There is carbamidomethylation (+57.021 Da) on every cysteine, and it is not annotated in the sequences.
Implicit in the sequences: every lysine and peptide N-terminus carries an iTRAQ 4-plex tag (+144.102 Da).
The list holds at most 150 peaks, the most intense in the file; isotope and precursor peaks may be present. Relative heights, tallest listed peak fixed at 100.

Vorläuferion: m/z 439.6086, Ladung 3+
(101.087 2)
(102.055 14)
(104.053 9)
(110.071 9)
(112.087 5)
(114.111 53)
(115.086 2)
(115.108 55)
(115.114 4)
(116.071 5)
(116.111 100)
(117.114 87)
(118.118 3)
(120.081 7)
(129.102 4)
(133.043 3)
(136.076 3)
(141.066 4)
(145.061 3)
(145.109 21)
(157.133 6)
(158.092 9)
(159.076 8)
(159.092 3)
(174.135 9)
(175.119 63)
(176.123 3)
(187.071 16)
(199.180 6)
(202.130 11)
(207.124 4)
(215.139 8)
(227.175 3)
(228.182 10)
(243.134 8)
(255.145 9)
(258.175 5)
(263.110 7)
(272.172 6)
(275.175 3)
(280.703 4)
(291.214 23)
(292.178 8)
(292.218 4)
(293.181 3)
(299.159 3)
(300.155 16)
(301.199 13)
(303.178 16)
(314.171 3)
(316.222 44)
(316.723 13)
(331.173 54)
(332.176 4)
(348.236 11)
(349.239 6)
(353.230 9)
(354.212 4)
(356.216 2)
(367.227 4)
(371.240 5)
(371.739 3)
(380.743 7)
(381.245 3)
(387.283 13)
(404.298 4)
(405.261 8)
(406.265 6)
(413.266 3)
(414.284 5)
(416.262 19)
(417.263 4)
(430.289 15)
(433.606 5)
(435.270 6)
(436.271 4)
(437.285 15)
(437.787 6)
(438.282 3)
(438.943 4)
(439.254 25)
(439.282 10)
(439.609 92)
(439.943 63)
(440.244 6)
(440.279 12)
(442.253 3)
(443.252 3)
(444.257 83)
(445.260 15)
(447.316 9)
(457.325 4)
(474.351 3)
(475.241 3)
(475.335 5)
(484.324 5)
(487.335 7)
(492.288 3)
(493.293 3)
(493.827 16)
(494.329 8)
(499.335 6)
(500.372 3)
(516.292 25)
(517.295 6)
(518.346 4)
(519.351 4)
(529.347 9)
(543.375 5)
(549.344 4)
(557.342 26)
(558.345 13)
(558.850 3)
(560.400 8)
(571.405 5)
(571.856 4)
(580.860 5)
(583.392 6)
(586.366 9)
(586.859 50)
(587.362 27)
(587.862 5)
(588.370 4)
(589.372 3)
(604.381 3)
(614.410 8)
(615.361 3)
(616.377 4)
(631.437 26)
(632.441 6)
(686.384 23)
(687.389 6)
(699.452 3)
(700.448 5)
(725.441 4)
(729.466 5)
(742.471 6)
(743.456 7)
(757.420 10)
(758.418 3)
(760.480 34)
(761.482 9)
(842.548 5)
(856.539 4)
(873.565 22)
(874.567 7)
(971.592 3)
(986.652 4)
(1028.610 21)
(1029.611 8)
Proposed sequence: GELLEAIKR (99%)
Mods: only the fixed ones | Chemical formula: C53[13C]6H105N15[15N]2O16 | Monoisotopic mass: 1315.8067 Da | Error: -2.1 ppm | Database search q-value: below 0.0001 | Precursor neutral mass: 1315.804 Da
Fragment assignments: reporter ion = 116.111 | precursor^3+ = 439.609 | reporter ion = 117.114 | b3 = 444.257 | y1 = 175.119 | precursor^3+ isotope = 439.943 | reporter ion = 115.108 | b2 = 331.173 | reporter ion = 114.111 | y4^2+ = 316.222 | y5 = 760.480 | b4 = 557.342 | y4 = 631.437 | b5 = 686.384 | y6 = 873.565 | whole tag = 145.109 | a3 = 416.262 | y7^2+ = 493.827 | a2 = 303.178 | y6^2+ = 437.285 | b3 isotope = 445.260 | y2-17 = 430.289 | E immonium = 102.055 | b4 isotope = 558.345 | y4^2+ isotope = 316.723 | precursor^3+ 2nd isotope = 440.279 | b1 = 202.130 | b6 = 757.420 | y5 isotope = 761.482 | y1-17 = 158.092 | a4 = 529.347 | y2 = 447.316 | int EAIK = 586.366 | a1 = 174.135 | int EL-28 = 215.139 | y4-17 = 614.410 | y7^2+ isotope = 494.329 | y3 = 560.400 | int EL = 243.134 | y5-17 = 743.456 | y5^2+ = 380.743 | y6 isotope = 874.567 | y4 isotope = 632.441 | b5 isotope = 687.389 | y5-18 = 742.471 | int LL-28 = 199.180 | y6^2+ isotope = 437.787 | precursor-18^3+ = 433.606 | R-17 immonium = 112.087 | y3-17 = 543.375 | int AIK = 457.325 | y7 = 986.652 | reporter ion = 115.114 | b2 isotope = 332.176 | y8-18^2+ = 549.344 | y6-17 = 856.539 | y3^2+ = 280.703 | b8^2+ = 571.856 | a3 isotope = 417.263 | y1 isotope = 176.123 | b6 isotope = 758.418 | int LL = 227.175 | reporter ion isotope = 118.118 | int LEA = 314.171 | y5^2+ isotope = 381.245 | int ELL = 356.216

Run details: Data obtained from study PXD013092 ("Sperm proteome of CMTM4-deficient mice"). Sample origin: Mus musculus. Experimental condition: material: sperm; itraq mix: Cmtm4 knockout and wild type. Enzyme: trypsin. The spectra were recorded on Q Exactive.